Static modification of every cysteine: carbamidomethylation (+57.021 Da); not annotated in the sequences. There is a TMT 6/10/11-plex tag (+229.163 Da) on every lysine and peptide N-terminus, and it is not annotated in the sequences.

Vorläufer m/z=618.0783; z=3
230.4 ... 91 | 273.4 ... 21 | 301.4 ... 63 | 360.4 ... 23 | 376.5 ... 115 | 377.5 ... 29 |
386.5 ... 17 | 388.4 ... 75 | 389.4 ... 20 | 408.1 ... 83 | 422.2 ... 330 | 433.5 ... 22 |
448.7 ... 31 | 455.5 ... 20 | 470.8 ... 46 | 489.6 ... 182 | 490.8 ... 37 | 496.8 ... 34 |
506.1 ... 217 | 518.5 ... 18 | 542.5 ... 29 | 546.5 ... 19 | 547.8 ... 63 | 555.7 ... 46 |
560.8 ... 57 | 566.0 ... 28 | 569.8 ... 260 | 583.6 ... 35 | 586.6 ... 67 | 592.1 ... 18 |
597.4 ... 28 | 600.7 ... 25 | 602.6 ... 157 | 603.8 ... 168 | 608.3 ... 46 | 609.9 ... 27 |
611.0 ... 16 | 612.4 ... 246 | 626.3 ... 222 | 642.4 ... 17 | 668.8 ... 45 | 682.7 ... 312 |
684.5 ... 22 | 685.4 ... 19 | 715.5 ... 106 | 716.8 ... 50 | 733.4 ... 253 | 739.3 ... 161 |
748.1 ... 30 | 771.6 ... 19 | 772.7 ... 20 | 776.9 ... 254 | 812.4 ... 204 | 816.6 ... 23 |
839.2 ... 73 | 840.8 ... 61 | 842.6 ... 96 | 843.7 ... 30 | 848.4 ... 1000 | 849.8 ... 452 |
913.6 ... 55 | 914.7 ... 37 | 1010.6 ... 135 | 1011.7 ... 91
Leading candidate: ASPKPPTLIIK (0.99)
Mods: only the fixed ones | Precursor mass error: -1.9 ppm | Matched intensity: 54% | From protein: Disks large-associated protein 3 (Dlgap3, Q6PFD5) | Protein positions: 602-612 | Protein's organism: Mus musculus | Measured neutral mass: 1851.213 Da
Peak identities: 273.4: a1; 301.4: b1; 360.4: a2; 376.5: y1; 377.5: y1 iso1; 388.4: b2; 389.4: b2 iso1; 422.2: b4(2+); 489.6: y2; 490.8: y2 iso1; 506.1: y7(2+); 569.8: b7(2+); 602.6: y3; 612.4: precursor-H2O(3+); 626.3: b8(2+); 682.7: b9(2+); 715.5: y4; 733.4: y9(2+); 739.3: b10(2+); 776.9: y10(2+); 816.6: y5; 842.6: b4; 843.7: b4 iso1; 913.6: y6; 914.7: y6 iso1; 1010.6: y7; 1011.7: y7 iso1

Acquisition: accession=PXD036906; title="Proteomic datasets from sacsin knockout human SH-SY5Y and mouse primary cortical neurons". Sample from Mus musculus. The proteins had been digested by trypsin. Fragmentation by CID. Fragment tolerance: 0.5 m/z.